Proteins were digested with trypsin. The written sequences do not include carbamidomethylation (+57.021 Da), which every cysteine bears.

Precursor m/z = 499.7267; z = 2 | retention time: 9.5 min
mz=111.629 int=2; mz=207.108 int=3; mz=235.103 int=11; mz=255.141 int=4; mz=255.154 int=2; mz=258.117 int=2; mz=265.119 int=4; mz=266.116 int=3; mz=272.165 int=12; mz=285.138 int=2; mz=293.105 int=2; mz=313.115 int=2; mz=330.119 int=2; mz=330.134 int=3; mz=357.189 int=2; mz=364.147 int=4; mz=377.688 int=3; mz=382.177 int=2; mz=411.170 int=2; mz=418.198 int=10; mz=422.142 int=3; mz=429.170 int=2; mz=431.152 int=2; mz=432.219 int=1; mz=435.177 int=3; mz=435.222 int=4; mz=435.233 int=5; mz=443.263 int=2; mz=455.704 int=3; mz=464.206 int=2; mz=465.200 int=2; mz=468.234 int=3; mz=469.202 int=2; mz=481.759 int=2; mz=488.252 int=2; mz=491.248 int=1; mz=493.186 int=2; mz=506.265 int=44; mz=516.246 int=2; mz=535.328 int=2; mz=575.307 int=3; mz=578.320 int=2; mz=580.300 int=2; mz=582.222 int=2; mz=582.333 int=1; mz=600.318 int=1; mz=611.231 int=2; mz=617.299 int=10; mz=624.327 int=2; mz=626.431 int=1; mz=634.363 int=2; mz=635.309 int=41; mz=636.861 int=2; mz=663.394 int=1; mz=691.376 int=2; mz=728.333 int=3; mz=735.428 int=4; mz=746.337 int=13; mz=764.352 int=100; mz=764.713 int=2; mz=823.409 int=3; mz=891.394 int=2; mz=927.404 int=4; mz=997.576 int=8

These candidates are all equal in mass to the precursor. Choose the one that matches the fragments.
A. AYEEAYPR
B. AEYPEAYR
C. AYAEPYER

Option A. Ion matches (b and y): 8 for A, 4 for B and 3 for C.

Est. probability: 0.99
Interpreted peaks: y2+ at 272.17 | y3+ at 435.23 | y4+ at 506.27 | y5+ at 635.31 | y6+ at 764.35 | y7+ at 927.40 | y7++ at 464.21 | b2+ at 235.10 | b3+ at 364.15 | b4+ at 493.19 | y2-NH3+ at 255.14 | y3-NH3+ at 418.20 | y4-H2O+ at 488.25 | y5-H2O+ at 617.30 | y6-H2O+ at 746.34 | y7-NH3++ at 455.70 | a2+ at 207.11